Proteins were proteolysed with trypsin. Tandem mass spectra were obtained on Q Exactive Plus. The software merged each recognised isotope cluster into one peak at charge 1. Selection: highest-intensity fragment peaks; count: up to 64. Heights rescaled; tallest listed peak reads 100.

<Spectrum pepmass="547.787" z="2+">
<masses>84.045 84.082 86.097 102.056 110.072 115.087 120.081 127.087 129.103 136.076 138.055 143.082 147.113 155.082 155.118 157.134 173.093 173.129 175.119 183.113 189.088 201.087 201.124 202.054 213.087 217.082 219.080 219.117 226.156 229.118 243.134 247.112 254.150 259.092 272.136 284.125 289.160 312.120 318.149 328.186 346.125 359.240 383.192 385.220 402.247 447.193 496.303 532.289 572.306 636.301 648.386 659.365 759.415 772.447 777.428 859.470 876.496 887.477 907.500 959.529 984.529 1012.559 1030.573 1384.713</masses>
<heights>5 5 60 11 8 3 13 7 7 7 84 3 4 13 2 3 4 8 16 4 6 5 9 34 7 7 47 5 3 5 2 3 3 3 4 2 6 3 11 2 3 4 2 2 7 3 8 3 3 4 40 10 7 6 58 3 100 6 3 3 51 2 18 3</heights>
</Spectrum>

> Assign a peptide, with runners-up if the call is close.
AM[+15.9949]VEVFLNR, 99%

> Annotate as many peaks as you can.
- Imm-E-H2O, 84.045
- Imm-L/I, 86.097
- Imm-E, 102.056
- Imm-F, 120.081
- b2-CH4SO, 155.082
- y1, 175.119
- internal VE-CO, 201.124
- b2, 219.080
- internal M[+15.9949]V-CO, 219.117
- internal VE, 229.118
- internal M[+15.9949]V, 247.112
- b3-CH4SO, 254.150
- y2-NH3, 272.136
- y2, 289.160
- b3, 318.149
- internal VEV, 328.186
- b4-CH4SO, 383.192
- y3-NH3, 385.220
- y3, 402.247
- b4, 447.193
- y4-NH3, 532.289
- y5, 648.386
- y6-H2O, 759.415
- y6, 777.428
- y7-NH3, 859.470
- y7, 876.496
- y8-CH4SO, 959.529

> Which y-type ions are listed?
y1, y2, y3, y5, y6 and y7.

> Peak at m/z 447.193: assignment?
The ion b4 gives the peak at m/z 447.193; it corresponds to the first 4 residues (AMVE), charge 1+.

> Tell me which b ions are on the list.
b2, b3 and b4.